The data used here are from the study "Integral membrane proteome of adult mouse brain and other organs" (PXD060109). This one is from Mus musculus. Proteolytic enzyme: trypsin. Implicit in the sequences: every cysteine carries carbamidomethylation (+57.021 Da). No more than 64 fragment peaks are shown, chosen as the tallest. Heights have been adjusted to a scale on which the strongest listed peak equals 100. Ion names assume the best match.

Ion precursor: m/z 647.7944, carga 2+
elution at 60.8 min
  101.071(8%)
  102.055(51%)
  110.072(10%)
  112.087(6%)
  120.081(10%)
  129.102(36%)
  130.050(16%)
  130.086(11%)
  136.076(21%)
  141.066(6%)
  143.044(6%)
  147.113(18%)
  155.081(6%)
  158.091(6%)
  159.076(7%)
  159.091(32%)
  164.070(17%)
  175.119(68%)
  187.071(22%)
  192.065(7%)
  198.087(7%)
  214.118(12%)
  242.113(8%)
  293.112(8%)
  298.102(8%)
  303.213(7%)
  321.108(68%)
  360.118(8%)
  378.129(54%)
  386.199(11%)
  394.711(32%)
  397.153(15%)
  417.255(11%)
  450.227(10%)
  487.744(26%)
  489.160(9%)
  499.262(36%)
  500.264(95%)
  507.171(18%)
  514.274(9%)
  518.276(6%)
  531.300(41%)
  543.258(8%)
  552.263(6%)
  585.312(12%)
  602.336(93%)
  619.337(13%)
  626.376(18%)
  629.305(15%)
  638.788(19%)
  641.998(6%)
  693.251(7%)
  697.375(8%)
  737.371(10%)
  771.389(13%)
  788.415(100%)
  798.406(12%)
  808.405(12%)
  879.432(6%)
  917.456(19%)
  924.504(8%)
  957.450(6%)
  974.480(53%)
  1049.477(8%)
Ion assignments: 788.415 = y6, 602.336 = y5, 175.119 = y1, 321.108 = b2, 378.129 = b3, 974.480 = y8, 102.055 = imm E, 531.300 = y4, 394.711 = y6^2+, 159.091 = imm W, 487.744 = y8^2+, 187.071 = int EG, 136.076 = imm Y, 917.456 = y7, 638.788 = p-18^2+, 507.171 = b4, 164.070 = a1, 771.389 = y6-17, 585.312 = y5-17, 386.199 = y6-17^2+, 417.255 = y3, 450.227 = y7-18^2+, 489.160 = b4-18, 514.274 = y4-17, 360.118 = b3-18, 293.112 = a2, 543.258 = y9-18^2+, 192.065 = b1, 693.251 = b5, 303.213 = y2, 159.076 = int EG-28, 112.087 = imm R-17, 957.450 = y8-17, 552.263 = y9^2+, 158.091 = y1-17
Match: (+27.99)-YEGEWANNKR
Confidence in the match: probable, 90%
Mods: formylation on the N-terminus | Protein: Junctophilin-1 (Jph1, Q9ET80) | Residues whose order the peaks leave open: none